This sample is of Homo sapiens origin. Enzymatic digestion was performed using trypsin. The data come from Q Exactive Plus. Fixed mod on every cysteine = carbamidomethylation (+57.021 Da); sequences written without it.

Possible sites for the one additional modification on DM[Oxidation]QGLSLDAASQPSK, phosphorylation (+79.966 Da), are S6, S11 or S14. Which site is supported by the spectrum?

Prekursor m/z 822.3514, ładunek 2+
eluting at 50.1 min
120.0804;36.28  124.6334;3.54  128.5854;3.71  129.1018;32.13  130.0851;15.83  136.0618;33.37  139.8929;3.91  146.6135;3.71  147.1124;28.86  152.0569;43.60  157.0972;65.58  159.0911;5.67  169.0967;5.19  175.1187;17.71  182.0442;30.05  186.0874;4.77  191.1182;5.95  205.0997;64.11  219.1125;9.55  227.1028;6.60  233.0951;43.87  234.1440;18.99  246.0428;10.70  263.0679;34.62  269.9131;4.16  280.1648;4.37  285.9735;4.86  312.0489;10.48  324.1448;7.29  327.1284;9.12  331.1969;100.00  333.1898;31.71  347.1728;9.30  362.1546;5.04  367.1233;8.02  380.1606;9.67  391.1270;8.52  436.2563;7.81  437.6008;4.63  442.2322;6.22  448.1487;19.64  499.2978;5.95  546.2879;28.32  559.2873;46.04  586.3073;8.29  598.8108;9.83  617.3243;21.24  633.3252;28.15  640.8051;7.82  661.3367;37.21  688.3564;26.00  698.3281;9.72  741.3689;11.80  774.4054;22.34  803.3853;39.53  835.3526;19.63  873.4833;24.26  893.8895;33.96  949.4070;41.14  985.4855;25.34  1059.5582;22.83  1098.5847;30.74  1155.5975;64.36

Site = S6; peptide = DM[Oxidation]QGLS[Phospho]LDAASQPSK. The assignment to S6 agrees with y5 at 546.2879, y7 at 688.3564 and y8 at 803.3853, while the assignment to S11 does not. Compatible with y3 at 331.1969, y5 at 546.2879 and y8 at 803.3853: S6. Not compatible: S14.

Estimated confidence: 99%
Peak annotations:
147.1124	y1
234.1440	y2
331.1969	y3
546.2879	y5
617.3243	y6
688.3564	y7
803.3853	y8
263.0679	b2
391.1270	b3
448.1487	b4
129.1018	y1-H2O
130.0851	y1-NH3
442.2322	y4-NH3
985.4855	y10-H3PO4
1098.5847	y11-H3PO4
1155.5975	y12-H3PO4
327.1284	b3-CH4SO